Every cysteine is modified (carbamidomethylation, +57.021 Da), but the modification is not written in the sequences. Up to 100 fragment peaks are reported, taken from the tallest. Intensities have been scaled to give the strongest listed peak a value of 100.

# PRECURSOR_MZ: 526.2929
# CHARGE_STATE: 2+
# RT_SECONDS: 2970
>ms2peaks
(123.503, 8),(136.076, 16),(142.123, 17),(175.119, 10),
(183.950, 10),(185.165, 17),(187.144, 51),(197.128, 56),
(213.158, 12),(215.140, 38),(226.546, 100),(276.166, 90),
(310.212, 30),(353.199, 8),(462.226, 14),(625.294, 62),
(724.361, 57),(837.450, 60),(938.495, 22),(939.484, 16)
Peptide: ITLVYADTR (99%)
Calculated monoisotopic mass: 1050.5710 Da; Share of listed intensity explained: 77%; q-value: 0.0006; From protein: Branched-chain amino acid ABC transporter substrate-binding protein (CBS1_05020, A0ABX5QRP7); Protein positions: 58-66; Organism: Fervidobacterium changbaicum; Measured neutral mass: 1050.571 Da; Residues whose order the peaks leave open: A6-D7
Matched peaks: 136.076 = immonium Y, 175.119 = y(1), 185.165 = LV-CO internal, 187.144 = a(2), 197.128 = b(2)-H2O, 213.158 = LV internal, 215.140 = b(2), 276.166 = y(2), 310.212 = b(3)-H2O, 462.226 = y(4), 625.294 = y(5), 724.361 = y(6), 837.450 = y(7), 938.495 = y(8)

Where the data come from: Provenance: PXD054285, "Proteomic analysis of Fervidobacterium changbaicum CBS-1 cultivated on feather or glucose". Organism of origin: Fervidobacterium changbaicum. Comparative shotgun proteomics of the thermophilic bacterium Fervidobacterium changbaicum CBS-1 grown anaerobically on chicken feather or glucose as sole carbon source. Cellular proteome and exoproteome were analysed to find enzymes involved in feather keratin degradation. Sample conditions: strain: CBS-1; genome: CP026721. The proteins had been digested by trypsin. Instrument for these spectra: Orbitrap Exploris 480.